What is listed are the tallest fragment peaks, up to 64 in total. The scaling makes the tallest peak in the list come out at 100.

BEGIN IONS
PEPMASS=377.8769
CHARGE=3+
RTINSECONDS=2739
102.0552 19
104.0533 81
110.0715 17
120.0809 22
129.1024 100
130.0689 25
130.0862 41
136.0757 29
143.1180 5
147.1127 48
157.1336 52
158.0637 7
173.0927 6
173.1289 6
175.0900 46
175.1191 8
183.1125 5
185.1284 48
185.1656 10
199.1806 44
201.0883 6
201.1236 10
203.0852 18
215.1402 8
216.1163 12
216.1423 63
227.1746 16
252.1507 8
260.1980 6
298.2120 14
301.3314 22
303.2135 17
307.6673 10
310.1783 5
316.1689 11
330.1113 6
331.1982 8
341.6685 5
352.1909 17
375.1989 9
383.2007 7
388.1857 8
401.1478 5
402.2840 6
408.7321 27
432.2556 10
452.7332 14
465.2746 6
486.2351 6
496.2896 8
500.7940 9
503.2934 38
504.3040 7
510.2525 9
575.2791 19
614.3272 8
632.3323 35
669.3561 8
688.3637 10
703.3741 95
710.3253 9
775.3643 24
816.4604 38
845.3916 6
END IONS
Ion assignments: {"147.1127": "y1 +K", "303.2135": "y2 +R", "432.2556": "y3 +E", "503.2934": "y4 +A", "252.1507": "y4^2", "632.3323": "y5 +E", "703.3741": "y6 +A", "352.1909": "y6^2", "816.4604": "y7 +L", "408.7321": "y7^2", "465.2746": "y8^2 +L", "500.7940": "y9^2 +A", "203.0852": "b2 +MA", "316.1689": "b3 +L", "129.1024": "y1-H2O", "130.0862": "y1-NH3", "614.3272": "y5-H2O", "307.6673": "y5-H2O^2", "175.0900": "a2", "157.1336": "int(AL-CO)", "173.0927": "int(AE-CO)", "185.1284": "int(AL)", "199.1806": "int(LL-CO)", "201.0883": "int(AE)", "227.1746": "int(LL)", "298.2120": "int(ALL)", "102.0552": "immonium E", "104.0533": "immonium M"}
Sequence: MALLAEAERK
ID confidence: 0.99
Mods: none; Chemical formula: C48H86N14O15S; Monoisotopic mass: 1130.6118 Da; Error: -2.6 ppm; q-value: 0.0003; Protein match: Alpha-soluble NSF attachment protein (Napa, Q9DB05); Protein positions: 11-20; Protein's organism: Mus musculus; Observed mass: 1130.609 Da; Termini: one end was not made by the enzyme; Residues whose order the peaks leave open: none

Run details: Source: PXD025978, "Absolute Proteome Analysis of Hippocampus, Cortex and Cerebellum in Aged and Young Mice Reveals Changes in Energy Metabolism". The sample comes from Mus musculus. Sample details: strain: C57BL/10J; extract: SDS lysate, MED FASP LysC and trypsin digest. Proteins were digested with trypsin. The instrument was Q Exactive HF, and the fragmentation method was HCD.